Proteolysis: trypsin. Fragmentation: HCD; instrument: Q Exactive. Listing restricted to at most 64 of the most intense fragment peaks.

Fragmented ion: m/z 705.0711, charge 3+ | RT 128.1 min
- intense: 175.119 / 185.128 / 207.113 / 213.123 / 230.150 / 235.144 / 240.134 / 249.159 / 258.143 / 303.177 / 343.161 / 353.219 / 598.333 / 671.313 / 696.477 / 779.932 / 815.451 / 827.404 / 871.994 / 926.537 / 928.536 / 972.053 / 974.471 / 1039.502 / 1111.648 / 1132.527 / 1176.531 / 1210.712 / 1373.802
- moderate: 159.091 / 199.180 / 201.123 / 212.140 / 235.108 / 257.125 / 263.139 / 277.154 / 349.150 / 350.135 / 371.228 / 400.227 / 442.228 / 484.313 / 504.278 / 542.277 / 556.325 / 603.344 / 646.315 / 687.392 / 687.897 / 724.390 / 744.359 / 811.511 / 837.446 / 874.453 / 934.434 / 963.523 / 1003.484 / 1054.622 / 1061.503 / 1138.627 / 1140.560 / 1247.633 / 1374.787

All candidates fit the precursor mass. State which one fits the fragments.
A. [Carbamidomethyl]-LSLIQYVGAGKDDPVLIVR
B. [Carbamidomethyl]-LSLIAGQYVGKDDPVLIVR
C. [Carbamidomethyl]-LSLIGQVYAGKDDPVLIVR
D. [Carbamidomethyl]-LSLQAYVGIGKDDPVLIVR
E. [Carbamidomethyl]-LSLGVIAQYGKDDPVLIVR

Answer: B, [Carbamidomethyl]-LSLIAGQYVGKDDPVLIVR. Match counts for b and y ions: 14 for A, 17 for B, 14 for C, 12 for D and 12 for E.

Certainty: fairly high, 85%
Ions assigned: y1+ at 175.119, y6+ at 696.477, y7+ at 811.511, y8+ at 926.537, y9+ at 1054.622, y10+ at 1111.648, y10++ at 556.325, y11+ at 1210.712, y12++ at 687.392, y14++ at 779.932, y15++ at 815.451, y16++ at 871.994, y17++ at 928.536, y18++ at 972.053, b2+ at 258.143, b3+ at 371.228, b4+ at 484.313, b2-H2O+ at 240.134, b3-H2O+ at 353.219, a2+ at 230.150, internal IA at 185.128, internal SL at 201.123, internal YV-CO at 235.144, internal AGQ at 257.125, internal YV at 263.139, internal GQY at 349.150, y12++ isotope at 687.897